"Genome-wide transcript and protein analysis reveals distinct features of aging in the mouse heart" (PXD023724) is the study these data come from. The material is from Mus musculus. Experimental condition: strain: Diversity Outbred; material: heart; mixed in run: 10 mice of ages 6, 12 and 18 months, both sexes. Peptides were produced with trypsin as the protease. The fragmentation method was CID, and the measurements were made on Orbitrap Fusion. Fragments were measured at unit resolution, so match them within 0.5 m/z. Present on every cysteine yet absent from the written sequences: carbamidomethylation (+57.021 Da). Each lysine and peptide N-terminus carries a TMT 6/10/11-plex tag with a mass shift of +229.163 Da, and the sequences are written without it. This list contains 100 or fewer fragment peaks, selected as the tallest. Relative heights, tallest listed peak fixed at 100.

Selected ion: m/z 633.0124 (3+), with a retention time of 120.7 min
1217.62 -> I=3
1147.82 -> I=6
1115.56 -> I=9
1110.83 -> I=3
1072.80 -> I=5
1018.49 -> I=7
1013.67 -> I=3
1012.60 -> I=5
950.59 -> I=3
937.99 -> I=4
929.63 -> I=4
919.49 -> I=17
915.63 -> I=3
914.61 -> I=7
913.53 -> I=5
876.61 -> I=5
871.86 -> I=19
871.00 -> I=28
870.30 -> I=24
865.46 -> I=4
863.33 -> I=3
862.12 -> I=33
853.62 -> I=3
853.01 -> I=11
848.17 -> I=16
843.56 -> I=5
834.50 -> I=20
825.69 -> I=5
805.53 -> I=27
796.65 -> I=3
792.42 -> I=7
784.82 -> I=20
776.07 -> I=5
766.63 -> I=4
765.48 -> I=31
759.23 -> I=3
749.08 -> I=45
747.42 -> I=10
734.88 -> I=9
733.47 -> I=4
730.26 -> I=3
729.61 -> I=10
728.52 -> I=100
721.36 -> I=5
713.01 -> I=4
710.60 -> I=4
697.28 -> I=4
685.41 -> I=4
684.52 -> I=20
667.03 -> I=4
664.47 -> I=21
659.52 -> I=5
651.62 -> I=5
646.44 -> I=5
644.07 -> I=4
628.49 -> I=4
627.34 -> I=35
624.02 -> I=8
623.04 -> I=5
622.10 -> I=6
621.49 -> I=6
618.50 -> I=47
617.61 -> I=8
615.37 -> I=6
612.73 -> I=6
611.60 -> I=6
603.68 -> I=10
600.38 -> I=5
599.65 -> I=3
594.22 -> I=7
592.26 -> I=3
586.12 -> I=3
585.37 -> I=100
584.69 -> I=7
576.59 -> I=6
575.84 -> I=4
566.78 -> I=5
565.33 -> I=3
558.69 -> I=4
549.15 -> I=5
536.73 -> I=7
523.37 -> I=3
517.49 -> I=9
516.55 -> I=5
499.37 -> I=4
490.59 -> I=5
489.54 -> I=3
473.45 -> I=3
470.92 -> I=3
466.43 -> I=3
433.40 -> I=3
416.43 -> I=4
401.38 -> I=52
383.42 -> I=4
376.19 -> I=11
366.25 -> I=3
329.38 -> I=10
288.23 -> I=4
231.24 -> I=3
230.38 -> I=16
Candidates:
1) VSTFTPVADTPELLR, carrying a sodium ion in place of a proton (+21.982 Da) at an undetermined site (prob. 0.90)
Observed mass: 1896.015 Da
Ion assignments: 288.23 (y2), 329.38 (b1), 401.38 (y3), 416.43 (b2), 433.40 (y7²⁺), 499.37 (b3-H2O), 585.37 (b9²⁺), 617.61 (y11²⁺), 646.44 (b4-H2O), 664.47 (b4), 684.52 (b11²⁺), 728.52 (y6), 729.61 (y6 isotope), 747.42 (b5-H2O), 749.08 (b12²⁺), 765.48 (b5), 766.63 (b5 isotope), 784.82 (y14²⁺), 805.53 (b13²⁺), 834.50 (a6), 853.01 (b14-H2O²⁺), 862.12 (b14²⁺), 865.46 (y7), 919.49 (y8-NH3)